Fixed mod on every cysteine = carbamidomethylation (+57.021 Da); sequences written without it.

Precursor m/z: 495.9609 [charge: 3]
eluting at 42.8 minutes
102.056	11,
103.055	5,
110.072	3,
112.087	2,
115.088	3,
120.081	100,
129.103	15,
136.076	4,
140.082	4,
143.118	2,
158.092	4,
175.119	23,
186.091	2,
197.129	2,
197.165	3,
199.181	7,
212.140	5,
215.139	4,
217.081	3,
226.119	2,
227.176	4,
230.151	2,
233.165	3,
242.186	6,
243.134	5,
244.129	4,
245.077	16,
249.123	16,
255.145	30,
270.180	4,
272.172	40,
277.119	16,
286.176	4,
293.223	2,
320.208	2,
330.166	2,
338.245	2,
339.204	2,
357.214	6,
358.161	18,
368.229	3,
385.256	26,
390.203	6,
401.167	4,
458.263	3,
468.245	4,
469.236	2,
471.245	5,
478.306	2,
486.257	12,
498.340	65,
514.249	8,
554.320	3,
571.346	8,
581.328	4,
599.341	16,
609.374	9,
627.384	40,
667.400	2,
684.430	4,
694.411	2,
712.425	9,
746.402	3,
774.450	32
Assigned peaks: 120.081 (immonium F) | 498.340 (y4) | 272.172 (y2) | 627.384 (y5) | 774.450 (y6) | 255.145 (y2-17) | 385.256 (y3) | 175.119 (y1) | 358.161 (internal DEL) | 277.119 (internal FE) | 249.123 (internal FE-28) | 245.077 (internal DE) | 599.341 (b5) | 486.257 (b4) | 102.056 (immonium E) | 609.374 (y5-18) | 712.425 (b6) | 571.346 (a5) | 199.181 (internal LI-28) | 357.214 (b3) | 242.186 (b2) | 390.203 (internal IFE) | 243.134 (internal EL) | 471.245 (internal DELI) | 244.129 (internal KD) | 581.328 (b5-18) | 215.139 (internal EL-28) | 468.245 (b4-18) | 158.092 (y1-17) | 684.430 (a6) | 227.176 (internal LI) | 217.081 (internal DE-28) | 368.229 (y3-17) | 458.263 (a4) | 339.204 (b3-18) | 112.087 (immonium R-17) | 694.411 (b6-18)
Sequence: LKDELIFELLPR
Estimated probability: 0.65
Close rivals: IKDELIFELLPR (confidence 0.35)
I/L variants: identical fragment masses.
Precursor neutral mass: 1484.861 Da

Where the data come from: The sample was taken from Methylomonas sp. Cell lysate proteins (100 µg) in TEAB reduced with DTT, alkylated with IAA, trypsin-digested, desalted on Oasis HLB; nanoLC on PepMap C18 50 cm, 130 min gradient; Q Exactive Plus positive mode, data-dependent top 12. Sample details: strain: DH-1; material: cells; medium: nitrate mineral salts medium with 20% methane. The proteins were cleaved with trypsin. Tandem mass spectra were obtained on Q Exactive Plus by means of HCD fragmentation.